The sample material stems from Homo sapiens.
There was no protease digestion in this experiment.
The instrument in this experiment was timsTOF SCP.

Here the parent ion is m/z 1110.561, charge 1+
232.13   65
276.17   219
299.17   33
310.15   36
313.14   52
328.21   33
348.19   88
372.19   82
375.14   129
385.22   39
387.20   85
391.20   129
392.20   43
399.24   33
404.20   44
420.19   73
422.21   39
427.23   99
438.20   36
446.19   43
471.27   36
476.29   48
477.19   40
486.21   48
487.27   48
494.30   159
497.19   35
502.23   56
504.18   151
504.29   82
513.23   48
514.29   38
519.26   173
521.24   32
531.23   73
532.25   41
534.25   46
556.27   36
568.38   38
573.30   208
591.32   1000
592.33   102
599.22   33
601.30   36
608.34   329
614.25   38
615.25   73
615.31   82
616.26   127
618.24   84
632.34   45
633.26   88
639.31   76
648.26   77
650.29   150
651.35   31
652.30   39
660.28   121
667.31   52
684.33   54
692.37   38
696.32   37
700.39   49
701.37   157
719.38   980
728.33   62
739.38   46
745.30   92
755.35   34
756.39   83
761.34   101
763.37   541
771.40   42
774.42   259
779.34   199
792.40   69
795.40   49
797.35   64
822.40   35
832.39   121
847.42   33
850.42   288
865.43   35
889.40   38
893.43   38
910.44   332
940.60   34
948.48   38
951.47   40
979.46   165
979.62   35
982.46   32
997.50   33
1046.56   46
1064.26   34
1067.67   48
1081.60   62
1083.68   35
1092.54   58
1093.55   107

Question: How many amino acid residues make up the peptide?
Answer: It contains 9 residues.

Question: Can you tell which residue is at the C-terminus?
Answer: Leucine or isoleucine [L/I].

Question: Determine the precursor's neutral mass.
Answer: Take the m/z, subtract 1.00728, multiply what remains by 1, and you get 1109.554 Da.

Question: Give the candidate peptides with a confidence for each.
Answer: SLFKDQMEL (secure)

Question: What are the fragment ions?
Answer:
763.37 → y6
910.44 → y7
348.19 → b3
476.29 → b4
591.32 → b5
719.38 → b6
850.42 → b7
979.46 → b8
618.24 → y5-NH3
573.30 → b5-H2O
701.37 → b6-H2O
951.47 → a8
1092.54 → precursor-H2O
276.17 → internal FK
372.19 → internal KDQ
375.14 → internal DQM
391.20 → internal FKD
504.18 → internal DQME
504.29 → internal LFKD
519.26 → internal FKDQ
592.33 → b5 iso1